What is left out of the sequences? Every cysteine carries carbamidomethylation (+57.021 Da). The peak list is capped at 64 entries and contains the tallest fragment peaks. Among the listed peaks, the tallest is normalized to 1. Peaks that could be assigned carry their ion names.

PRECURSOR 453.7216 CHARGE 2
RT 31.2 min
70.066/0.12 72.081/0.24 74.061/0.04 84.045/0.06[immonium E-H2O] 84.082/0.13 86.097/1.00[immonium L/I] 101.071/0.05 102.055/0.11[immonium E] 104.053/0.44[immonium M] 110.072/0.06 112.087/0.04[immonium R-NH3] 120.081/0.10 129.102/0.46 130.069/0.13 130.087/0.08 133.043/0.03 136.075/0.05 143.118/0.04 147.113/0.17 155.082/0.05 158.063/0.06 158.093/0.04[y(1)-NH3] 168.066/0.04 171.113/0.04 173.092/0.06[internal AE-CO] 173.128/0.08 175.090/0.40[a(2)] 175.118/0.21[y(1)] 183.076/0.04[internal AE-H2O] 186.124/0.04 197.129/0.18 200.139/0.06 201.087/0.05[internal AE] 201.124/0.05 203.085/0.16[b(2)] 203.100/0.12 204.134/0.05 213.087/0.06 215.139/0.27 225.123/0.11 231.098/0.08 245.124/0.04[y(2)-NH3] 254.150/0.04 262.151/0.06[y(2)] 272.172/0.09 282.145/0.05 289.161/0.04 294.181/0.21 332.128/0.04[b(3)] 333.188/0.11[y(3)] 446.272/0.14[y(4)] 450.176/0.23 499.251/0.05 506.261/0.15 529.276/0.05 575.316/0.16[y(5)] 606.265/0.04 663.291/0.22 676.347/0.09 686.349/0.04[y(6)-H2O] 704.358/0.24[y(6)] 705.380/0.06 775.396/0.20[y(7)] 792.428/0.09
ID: MAEELASR
Chance of being right: 0.99
Modified residues: none
Monoisotopic mass: 905.4277 Da
Error: +1.1 ppm
Explained intensity: 45%
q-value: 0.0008
Source protein: Large ribosomal subunit protein bL9m (mrpl-9, Q95X39)
Species: Caenorhabditis elegans
Observed mass: 905.429 Da
Stretches of unproven order: none

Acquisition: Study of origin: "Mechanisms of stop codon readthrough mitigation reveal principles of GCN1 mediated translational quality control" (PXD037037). Organisms in this study: Caenorhabditis elegans and Homo sapiens. The study examines how metazoan cells clear proteins made by stop codon readthrough into the 3′UTR, involving the BAG6 chaperone complex and the ribosome collision sensor GCN1. Proteomics covers affinity pull-downs (GFP-Trap interactome and mRNA pull-down of a YFP reporter) from C. elegans and samples from human HEK293 cells. Digested with trypsin. MS/MS on Q Exactive HF, fragmentation by HCD.